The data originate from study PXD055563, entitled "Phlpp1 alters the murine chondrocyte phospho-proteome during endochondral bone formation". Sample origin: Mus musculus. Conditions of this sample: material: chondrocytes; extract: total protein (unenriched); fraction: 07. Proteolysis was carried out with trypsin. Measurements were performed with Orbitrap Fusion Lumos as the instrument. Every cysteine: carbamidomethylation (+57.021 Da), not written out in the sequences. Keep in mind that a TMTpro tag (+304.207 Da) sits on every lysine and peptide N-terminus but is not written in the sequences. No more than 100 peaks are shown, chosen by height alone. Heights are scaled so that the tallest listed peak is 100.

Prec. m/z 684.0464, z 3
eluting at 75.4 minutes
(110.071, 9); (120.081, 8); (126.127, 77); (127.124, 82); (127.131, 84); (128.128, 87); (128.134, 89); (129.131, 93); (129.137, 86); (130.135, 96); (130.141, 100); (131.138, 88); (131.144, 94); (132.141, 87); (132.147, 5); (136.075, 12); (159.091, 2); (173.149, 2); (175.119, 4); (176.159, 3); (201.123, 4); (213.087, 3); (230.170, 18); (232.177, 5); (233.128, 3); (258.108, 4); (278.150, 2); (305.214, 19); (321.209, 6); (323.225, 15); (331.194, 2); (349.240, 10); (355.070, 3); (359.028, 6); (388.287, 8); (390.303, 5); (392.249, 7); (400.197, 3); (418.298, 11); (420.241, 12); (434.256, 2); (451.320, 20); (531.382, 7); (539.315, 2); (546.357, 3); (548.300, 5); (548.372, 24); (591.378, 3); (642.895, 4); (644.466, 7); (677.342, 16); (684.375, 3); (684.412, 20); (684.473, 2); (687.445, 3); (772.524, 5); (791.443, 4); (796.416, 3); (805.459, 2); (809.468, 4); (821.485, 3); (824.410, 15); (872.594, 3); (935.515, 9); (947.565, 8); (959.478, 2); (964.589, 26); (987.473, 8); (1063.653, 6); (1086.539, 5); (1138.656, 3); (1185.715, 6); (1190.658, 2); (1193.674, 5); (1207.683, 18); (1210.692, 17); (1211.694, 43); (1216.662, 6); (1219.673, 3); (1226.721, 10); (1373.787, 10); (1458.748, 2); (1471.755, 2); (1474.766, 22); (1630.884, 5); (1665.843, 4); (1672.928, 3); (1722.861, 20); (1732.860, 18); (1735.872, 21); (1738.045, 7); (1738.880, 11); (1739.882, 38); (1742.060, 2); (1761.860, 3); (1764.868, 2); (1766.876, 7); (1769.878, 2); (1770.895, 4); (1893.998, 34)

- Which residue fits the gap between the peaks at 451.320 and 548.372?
  Gap 97.052: proline (P), residue mass 97.053.

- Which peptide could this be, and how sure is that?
  * DQEFYVPYRPK	almost certain, 99%

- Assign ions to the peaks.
  immonium F	120.08
reporter ion	126.13
reporter ion	127.12
reporter ion	127.13
reporter ion	128.13
reporter ion	128.13
reporter ion	129.13
reporter ion	129.14
reporter ion	130.14
reporter ion	130.14
reporter ion	131.14
reporter ion	131.14
reporter ion	132.14
reporter ion	132.15
immonium Y	136.08
intact tag	305.21
a1	392.25
b1	420.24
y1	451.32
b2	548.30
y2	548.37
b3	677.34
y3-17	687.45
a4	796.42
b4	824.41
y5-17	947.57
a5	959.48
y5	964.59
b5	987.47
y6	1063.65
b6	1086.54
y7	1226.72
y8	1373.79
y10	1630.88

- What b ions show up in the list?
  b1, b2, b3, b4, b5 and b6.